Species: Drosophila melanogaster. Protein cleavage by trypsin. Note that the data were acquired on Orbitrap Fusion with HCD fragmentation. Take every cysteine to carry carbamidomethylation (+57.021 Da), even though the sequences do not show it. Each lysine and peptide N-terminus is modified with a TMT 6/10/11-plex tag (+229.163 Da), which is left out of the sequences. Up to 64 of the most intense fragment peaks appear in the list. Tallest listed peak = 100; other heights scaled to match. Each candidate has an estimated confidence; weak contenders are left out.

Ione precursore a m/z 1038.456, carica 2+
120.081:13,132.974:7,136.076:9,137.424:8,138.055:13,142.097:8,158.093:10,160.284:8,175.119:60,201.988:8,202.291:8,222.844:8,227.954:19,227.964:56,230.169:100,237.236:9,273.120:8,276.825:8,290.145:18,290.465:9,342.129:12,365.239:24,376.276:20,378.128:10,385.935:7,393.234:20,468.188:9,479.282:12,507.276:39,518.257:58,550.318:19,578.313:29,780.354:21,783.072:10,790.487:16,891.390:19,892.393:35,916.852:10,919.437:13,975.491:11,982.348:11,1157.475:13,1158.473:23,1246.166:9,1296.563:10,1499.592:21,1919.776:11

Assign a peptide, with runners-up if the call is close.
YNAPEDFDDFDVEDR
Conf.: very high, 99%

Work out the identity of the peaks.
- 120.081: Imm-F
- 136.076: Imm-Y
- 158.093: y1-NH3
- 175.119: y1
- 230.169: cleaved tag
- 273.120: y2-NH3
- 290.145: y2
- 342.129: int PED
- 365.239: a1
- 378.128: int DFD
- 393.234: b1
- 479.282: a2
- 507.276: b2
- 518.257: y4
- 550.318: a3
- 578.313: b3
- 780.354: y6
- 919.437: b6
- 1157.475: y9
- 1296.563: b9

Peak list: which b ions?
b1, b2, b3, b6 and b9.